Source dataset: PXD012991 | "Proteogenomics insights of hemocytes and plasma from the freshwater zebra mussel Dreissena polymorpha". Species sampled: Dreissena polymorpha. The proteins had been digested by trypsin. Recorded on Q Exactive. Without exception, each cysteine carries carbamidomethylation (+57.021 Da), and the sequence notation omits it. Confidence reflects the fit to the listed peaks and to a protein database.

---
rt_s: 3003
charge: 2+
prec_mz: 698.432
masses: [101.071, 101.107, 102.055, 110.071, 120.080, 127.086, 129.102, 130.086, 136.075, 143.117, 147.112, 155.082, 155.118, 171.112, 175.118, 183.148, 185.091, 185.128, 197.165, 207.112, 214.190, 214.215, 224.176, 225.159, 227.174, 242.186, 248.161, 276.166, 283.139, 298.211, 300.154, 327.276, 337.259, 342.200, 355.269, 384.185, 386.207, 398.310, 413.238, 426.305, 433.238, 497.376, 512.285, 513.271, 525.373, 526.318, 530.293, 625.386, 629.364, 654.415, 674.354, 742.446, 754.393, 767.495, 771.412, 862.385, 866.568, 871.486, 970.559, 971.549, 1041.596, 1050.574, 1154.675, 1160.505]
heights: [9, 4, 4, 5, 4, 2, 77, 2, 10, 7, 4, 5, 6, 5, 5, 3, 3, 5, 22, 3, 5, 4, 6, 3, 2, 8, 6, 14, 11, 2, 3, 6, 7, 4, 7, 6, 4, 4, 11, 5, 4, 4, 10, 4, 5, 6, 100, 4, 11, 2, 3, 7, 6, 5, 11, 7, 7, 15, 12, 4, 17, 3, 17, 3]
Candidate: KIIAVELVPGQTK
Match confidence: 99%
Modified residues: none
Chemical formula: C64H114N16O18
Calculated monoisotopic mass: 1394.8497 Da
Matched intensity: 78%
Source protein: Transglutaminase-like domain-containing protein (DPMN_169876, A0A9D4DXB5)
Observed mass: 1394.849 Da
Order taken from the database: K1-I2, G10-Q11
Fragment matches: 101.071 immonium Q; 101.107 a1; 102.055 immonium E; 127.086 internal-PG-CO; 129.102 y1-H2O; 130.086 y1-NH3; 143.117 internal-AV-CO; 147.112 y1; 155.082 internal-PG; 171.112 internal-AV; 185.128 internal-IA; 214.190 a2; 224.176 b2-H2O; 225.159 b2-NH3; 227.174 internal-II; 242.186 b2; 248.161 y2; 283.139 internal-PGQ; 298.211 internal-IIA; 300.154 internal-AVE; 327.276 a3; 337.259 b3-H2O; 342.200 internal-VEL; 355.269 b3; 384.185 internal-PGQT; 398.310 a4; 413.238 internal-IAVE; 426.305 b4; 433.238 y4; 497.376 a5; 512.285 y5-H2O; 513.271 y5-NH3; 525.373 b5; 530.293 y5; 625.386 b12^2; 629.364 y6; 654.415 b6; 742.446 y7; 767.495 b7; 866.568 b8; 871.486 y8; 970.559 y9; 1041.596 y10; 1154.675 y11